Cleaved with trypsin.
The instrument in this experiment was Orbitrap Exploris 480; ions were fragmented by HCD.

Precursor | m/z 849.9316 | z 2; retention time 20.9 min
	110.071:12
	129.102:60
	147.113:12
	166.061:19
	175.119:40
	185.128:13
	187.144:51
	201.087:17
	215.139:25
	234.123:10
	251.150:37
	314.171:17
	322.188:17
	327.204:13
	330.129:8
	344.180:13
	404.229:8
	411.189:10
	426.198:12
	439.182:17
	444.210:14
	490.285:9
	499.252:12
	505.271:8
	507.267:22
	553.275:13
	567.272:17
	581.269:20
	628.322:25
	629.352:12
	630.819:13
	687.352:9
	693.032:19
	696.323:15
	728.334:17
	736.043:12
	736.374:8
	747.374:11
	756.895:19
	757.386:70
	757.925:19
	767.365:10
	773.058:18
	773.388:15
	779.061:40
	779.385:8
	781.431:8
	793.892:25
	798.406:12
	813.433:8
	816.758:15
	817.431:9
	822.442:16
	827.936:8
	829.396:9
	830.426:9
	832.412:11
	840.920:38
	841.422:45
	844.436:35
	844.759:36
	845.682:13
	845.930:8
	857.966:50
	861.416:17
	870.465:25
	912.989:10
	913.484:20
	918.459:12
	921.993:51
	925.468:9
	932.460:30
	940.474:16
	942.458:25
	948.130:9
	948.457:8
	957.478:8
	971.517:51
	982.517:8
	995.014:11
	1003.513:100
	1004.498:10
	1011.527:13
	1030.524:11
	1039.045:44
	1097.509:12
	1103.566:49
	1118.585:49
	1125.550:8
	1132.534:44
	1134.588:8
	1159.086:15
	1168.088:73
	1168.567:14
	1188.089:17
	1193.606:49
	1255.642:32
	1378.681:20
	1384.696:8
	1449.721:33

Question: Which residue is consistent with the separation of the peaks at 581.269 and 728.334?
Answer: Difference 147.065, in line with phenylalanine (F) (residue mass 147.068).

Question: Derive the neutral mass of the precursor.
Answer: Multiplying (m/z − 1.00728) by 2 gives a neutral mass of 1697.849 Da.

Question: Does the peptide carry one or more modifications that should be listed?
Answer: Nope.

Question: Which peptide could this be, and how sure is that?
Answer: ADKEHFTLPEQVER [confident, 99%]

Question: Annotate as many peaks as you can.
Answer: 110.071 (imm. H), 175.119 (y1), 426.198 (b4-H2O), 444.210 (b4), 553.275 (a5), 581.269 (b5), 628.322 (y10 2+), 728.334 (b6), 756.895 (y12 2+), 757.386 (y6), 840.920 (parent-H2O 2+), 841.422 (parent-NH3 2+), 870.465 (y7), 942.458 (b8), 971.517 (y8), 1118.585 (y9), 1168.567 (b10), 1255.642 (y10), 1378.681 (b12-NH3), 1384.696 (y11)
Another precursor seems to contribute: IHAGQPYNESLTLEK (2+, m/z 850.43): 147.113 (y1), 251.150 (b2), 322.188 (b3), 490.285 (y4), 507.267 (b5), 1097.509 (b10), 1193.606 (y10), 1449.721 (y13)